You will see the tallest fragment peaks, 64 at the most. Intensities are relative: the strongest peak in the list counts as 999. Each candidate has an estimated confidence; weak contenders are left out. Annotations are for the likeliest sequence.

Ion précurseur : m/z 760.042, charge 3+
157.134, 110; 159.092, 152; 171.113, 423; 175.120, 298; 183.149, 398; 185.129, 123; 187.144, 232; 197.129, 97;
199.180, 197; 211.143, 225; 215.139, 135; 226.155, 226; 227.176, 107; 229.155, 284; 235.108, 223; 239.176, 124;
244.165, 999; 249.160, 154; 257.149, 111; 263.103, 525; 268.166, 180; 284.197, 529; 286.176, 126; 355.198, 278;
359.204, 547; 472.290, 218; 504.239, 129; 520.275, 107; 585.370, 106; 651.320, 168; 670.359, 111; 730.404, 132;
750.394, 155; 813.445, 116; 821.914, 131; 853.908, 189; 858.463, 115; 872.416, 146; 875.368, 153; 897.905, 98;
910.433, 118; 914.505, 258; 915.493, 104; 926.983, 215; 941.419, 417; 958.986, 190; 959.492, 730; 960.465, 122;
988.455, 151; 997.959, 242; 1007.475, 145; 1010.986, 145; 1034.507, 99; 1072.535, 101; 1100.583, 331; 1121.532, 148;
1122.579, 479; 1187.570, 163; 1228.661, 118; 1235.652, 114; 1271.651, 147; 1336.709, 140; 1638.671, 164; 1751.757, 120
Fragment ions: 175.120 [y1 +R], 359.204 [y3 +PS], 472.290 [y4 +L], 585.370 [y5 +L], 813.445 [y7 +NN], 914.505 [y8 +T], 1100.583 [y9 +W], 1228.661 [y10 +K], 853.908 [y14++], 958.986 [y16++ +PI], 263.103 [b2 +FD], 960.465 [b16++], 670.359 [y11-H2O++], 821.914 [y14-CH4SO++], 926.983 [y16-CH4SO++], 235.108 [a2], 159.092 [immonium W]
Match: FDVPISDM[Oxidation]EKWTNNLLPSR [0.99]
Formula: C101H156N26O32S
Share of listed intensity explained: 28%
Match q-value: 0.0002
Protein match: 40S ribosomal protein S15a (DPMN_024297, A0A9D4LNM8)
Residues: 79-97
Residues the ladder does not order: F1-D2, P4-I5, S6-E9, P17-S18

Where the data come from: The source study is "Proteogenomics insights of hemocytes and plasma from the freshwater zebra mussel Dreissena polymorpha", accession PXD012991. Sample source (organism): Dreissena polymorpha. Protease: trypsin. These spectra were measured on Q Exactive.